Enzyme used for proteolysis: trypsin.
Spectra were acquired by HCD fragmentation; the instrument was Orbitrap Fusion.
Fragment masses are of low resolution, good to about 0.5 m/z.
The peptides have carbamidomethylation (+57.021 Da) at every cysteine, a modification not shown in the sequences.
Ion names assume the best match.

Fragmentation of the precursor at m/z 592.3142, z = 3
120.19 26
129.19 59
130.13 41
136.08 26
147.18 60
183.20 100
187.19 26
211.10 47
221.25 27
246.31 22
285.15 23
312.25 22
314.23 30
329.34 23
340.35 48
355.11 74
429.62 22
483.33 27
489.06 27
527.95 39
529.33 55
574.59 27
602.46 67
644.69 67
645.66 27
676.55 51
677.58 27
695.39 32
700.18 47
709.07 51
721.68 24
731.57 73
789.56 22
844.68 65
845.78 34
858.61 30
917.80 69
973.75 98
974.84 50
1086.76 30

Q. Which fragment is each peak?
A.
| m/z | ion |
|---|---|
| 147.18 | y1 +K |
| 246.31 | y2 +V |
| 574.59 | y5 +SQI |
| 721.68 | y6 +F |
| 858.61 | y7 +H |
| 529.33 | b4 |
| 676.55 | b5 +F |
| 789.56 | b6 +I |
| 527.95 | b8²⁺ +QH |
| 644.69 | b10²⁺ +FS |
| 709.07 | b11²⁺ +Q |
| 129.19 | y1-H2O |
| 120.19 | imm(F) |
| 677.58 | b5 iso1 |

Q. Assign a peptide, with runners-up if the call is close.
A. ERQDFIQHFSQIVK 98%

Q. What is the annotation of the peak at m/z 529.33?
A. The m/z 529.33 peak is b4, meaning the first 4 residues (ERQD), charge 1+.

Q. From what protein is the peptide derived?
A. Farnesyl pyrophosphate synthase (A0A481DNJ7), residues 81 to 94 (other genes whose proteins hold it: 3).